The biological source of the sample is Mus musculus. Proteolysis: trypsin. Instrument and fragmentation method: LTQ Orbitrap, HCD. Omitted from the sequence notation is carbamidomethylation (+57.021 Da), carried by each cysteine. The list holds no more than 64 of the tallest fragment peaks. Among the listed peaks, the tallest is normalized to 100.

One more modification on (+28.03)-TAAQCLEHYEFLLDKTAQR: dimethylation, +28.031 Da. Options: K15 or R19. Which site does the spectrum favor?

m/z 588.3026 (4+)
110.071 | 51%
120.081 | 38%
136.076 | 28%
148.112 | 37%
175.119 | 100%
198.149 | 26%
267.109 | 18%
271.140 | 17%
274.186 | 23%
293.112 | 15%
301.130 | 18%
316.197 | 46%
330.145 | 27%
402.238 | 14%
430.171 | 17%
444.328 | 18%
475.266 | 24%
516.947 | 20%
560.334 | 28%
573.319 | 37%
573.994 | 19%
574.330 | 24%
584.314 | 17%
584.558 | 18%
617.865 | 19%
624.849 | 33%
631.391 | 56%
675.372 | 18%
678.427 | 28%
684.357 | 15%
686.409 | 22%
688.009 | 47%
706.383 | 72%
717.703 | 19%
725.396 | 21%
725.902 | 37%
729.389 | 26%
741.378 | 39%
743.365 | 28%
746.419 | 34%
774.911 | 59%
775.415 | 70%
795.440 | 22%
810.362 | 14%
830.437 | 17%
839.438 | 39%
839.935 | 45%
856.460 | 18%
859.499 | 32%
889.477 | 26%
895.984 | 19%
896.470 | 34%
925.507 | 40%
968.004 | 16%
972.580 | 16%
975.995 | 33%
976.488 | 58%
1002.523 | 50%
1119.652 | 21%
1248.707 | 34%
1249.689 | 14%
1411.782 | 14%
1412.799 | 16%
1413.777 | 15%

y_1 at 175.119 and y_4 at 475.266: consistent with K15, not with R19. Site = K15; peptide = (+28.03)-TAAQCLEHYEFLLDK(+28.03)TAQR.

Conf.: 90%
Interpreted peaks: 175.12: y_1 | 475.27: y_4 | 631.39: y_5 | 316.20: y_5 2+ | 746.42: y_6 | 859.50: y_7 | 972.58: y_8 | 1119.65: y_9 | 560.33: y_9 2+ | 1248.71: y_10 | 624.85: y_10 2+ | 1411.78: y_11 | 706.38: y_11 2+ | 774.91: y_12 2+ | 516.95: y_12 3+ | 839.44: y_13 2+ | 895.98: y_14 2+ | 976.00: y_15 2+ | 729.39: y_6-NH3 | 830.44: y_13-H2O 2+ | 267.11: internal-EH | 271.14: internal-AAQ | 293.11: internal-YE | 301.13: internal-HY | 430.17: internal-EHY | 110.07: immonium H | 120.08: immonium F | 136.08: immonium Y | 775.42: y_12 2+ 13C | 839.94: y_13 2+ 13C